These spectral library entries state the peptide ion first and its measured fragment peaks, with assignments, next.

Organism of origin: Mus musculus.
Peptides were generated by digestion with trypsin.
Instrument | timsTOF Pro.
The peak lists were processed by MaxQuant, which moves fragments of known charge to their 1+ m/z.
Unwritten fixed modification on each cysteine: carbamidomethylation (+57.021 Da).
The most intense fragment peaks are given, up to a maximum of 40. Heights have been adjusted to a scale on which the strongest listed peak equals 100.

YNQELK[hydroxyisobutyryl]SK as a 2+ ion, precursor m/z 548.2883
```text
234.1455 / 2.9 [y2]
250.1201 / 1.2 [a2]
261.0867 / 1.6 [b2-NH3]
278.1129 / 5.2 [b2]
389.1461 / 3.7 [b3-NH3]
406.1707 / 2.5 [b3]
441.2225 / 1.2
448.2760 / 9.7 [y3]
449.2364 / 1.5
457.7552 / 1.1 [y7-H2O²⁺]
473.1711 / 1.3
491.2017 / 1.2
501.1633 / 2.1
518.1860 / 6.3 [b4-NH3]
535.2138 / 3.1 [b4]
539.2877 / 3.1 [parent-H2O²⁺]
561.3613 / 18.3 [y4]
571.3485 / 1.0
630.2894 / 1.1 [b5-H2O]
631.2783 / 3.0 [b5-NH3]
648.3005 / 5.6 [b5]
672.3891 / 1.7 [y5-H2O]
690.4032 / 32.5 [y5]
801.4390 / 10.9 [y6-NH3]
818.4619 / 58.4 [y6]
845.4009 / 1.9 [b6-NH3]
862.4274 / 3.4 [b6]
898.4565 / 4.9
915.4717 / 6.7 [y7-NH3]
917.4906 / 1.0
926.4457 / 4.6
932.4306 / 1.0 [b7-NH3]
932.5040 / 25.2 [y7]
943.4744 / 9.5
950.4631 / 1.2
1033.5092 / 2.1
1043.5123 / 2.4
1061.5305 / 8.2
1078.5470 / 26.8
1095.5699 / 100.0 [parent]
```
Match confidence: 0.90